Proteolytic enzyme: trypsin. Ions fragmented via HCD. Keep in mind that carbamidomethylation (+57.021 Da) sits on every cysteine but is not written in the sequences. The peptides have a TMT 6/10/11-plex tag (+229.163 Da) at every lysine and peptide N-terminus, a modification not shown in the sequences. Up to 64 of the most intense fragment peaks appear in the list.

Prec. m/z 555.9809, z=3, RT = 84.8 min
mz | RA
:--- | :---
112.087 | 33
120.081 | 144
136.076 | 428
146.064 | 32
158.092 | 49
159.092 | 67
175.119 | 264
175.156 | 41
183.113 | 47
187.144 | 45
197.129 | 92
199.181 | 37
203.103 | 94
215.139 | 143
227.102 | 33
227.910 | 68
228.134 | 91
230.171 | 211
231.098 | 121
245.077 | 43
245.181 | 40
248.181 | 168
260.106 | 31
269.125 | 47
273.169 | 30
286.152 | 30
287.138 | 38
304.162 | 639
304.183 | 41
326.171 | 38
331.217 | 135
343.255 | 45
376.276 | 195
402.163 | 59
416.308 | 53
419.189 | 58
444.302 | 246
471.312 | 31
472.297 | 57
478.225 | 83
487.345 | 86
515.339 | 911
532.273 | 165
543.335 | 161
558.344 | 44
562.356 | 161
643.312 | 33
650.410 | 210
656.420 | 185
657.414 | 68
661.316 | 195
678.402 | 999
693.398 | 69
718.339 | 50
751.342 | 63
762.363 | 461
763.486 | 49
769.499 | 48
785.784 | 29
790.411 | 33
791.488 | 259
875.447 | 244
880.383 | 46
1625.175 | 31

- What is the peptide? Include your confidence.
  1. TLAYIITELDER, probability 99%

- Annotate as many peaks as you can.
  112.087 imm R-NH3 | 136.076 imm Y | 158.092 y1-NH3+ | 175.119 y1+ | 187.144 int IT-CO | 197.129 int IT-H2O | 203.103 int TE-CO | 215.139 int IT | 230.171 intact tag | 231.098 int TE | 245.077 int DE | 286.152 y2-H2O+ | 287.138 y2-NH3+ | 304.162 y2+ | 331.217 b1+ | 402.163 y3-NH3+ | 416.308 a2+ | 419.189 y3+ | 444.302 b2+ | 487.345 a3+ | 515.339 b3+ | 532.273 y4+ | 650.410 a4+ | 661.316 y5+ | 678.402 b4+ | 762.363 y6+ | 791.488 b5+ | 875.447 y7+

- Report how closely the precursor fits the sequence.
  Computed m/z 555.9802, giving +1.2 ppm error.